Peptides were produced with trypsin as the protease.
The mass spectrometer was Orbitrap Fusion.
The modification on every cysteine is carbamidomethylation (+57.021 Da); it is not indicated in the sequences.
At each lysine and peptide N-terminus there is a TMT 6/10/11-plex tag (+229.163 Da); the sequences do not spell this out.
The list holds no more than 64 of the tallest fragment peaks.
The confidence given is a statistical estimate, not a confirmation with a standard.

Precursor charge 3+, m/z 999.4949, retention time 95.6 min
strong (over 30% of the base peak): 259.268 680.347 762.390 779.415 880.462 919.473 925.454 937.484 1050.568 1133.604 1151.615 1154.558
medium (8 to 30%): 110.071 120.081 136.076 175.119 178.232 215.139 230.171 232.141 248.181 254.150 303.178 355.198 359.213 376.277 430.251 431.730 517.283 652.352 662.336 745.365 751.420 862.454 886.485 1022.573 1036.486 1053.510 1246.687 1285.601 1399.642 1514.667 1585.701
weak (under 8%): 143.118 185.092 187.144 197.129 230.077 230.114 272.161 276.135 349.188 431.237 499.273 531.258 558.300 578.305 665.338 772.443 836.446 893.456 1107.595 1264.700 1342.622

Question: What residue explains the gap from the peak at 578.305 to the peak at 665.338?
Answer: The interval measures 87.033 and matches serine (S), residue mass 87.032.

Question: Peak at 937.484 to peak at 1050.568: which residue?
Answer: The gap equals 113.084 and corresponds to leucine or isoleucine (L/I), which has a residue mass of 113.084.

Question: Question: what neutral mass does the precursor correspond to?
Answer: The expression (m/z − 1.00728) × 3 evaluates to 2995.463 Da.

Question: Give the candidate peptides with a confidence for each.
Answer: {"EASYVTGITLFADGGMTQYPSFQAGR": "confident"}

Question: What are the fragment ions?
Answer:
  175.119 y_1
  232.141 y_2
  303.178 y_3
  431.237 y_4
  578.305 y_5
  665.338 y_6
  762.390 y_7
  925.454 y_8
  1053.510 y_9
  1154.558 y_10
  1285.601 y_11
  1342.622 y_12
  1399.642 y_13
  1514.667 y_14
  1585.701 y_15
  359.213 b_1
  430.251 b_2
  517.283 b_3
  680.347 b_4
  779.415 b_5
  880.462 b_6
  937.484 b_7
  1050.568 b_8
  1151.615 b_9
  1264.700 b_10
  745.365 y_7-NH3
  1036.486 y_9-NH3
  499.273 b_3-H2O
  662.336 b_4-H2O
  862.454 b_6-H2O
  919.473 b_7-H2O
  1133.604 b_9-H2O
  1246.687 b_10-H2O
  652.352 a_4
  751.420 a_5
  1022.573 a_8
  185.092 internal PS
  187.144 internal IT-CO
  197.129 internal IT-H2O
  215.139 internal IT
  230.077 internal DGG
  230.114 internal TQ
  254.150 internal TGI-H2O
  272.161 internal TGI
  276.135 internal FQ
  531.258 internal PSFQA
  120.081 immonium F
  136.076 immonium Y
  230.171 tag ion

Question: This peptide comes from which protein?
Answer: Glucose 1-dehydrogenase (gdh, P12310), residues 235 to 260.

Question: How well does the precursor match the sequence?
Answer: By calculation the m/z is 999.4936, which means an error of +1.3 ppm.

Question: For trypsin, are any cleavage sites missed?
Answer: No site was missed.

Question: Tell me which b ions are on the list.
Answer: b1, b2, b3, b4, b5, b6, b7, b8, b9 and b10.